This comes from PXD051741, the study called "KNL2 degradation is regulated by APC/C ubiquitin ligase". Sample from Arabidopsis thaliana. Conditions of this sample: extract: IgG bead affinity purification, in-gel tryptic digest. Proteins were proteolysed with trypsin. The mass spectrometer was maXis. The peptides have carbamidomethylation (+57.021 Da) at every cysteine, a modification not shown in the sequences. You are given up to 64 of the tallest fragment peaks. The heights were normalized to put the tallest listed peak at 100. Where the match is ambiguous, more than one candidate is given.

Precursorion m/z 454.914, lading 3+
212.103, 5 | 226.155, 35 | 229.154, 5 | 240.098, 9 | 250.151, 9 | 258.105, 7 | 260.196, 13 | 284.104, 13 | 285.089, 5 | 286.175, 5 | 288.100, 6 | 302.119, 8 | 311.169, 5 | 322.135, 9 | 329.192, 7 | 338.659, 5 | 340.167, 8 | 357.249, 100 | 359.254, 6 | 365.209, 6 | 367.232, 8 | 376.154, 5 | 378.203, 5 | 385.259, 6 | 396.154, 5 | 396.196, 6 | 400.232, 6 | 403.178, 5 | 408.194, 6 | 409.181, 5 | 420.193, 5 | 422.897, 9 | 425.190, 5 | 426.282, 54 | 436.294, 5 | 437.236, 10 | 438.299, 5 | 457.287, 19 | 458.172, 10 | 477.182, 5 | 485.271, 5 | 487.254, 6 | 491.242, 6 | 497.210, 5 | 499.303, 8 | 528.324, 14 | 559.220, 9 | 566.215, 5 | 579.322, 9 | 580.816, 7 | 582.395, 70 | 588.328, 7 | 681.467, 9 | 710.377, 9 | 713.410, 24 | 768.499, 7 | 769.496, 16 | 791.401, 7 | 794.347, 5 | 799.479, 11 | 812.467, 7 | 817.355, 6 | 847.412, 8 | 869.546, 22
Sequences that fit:
- STSSMTSVPKPLK, probability 99%
Modifications: none; Calculated monoisotopic mass: 1361.7225 Da; Matched intensity: 33%; Bonds covered: 6 of 12; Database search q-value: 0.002; Stretches of unproven order: S1-M5, P9-K10, L12-K13
What each peak is:
m/z 258.105: b3-18
m/z 260.196: y2
m/z 357.249: y3
m/z 436.294: internal PKPL
m/z 579.322: y11-17(2+)
m/z 582.395: y5
m/z 681.467: y6
m/z 768.499: y7
m/z 869.546: y8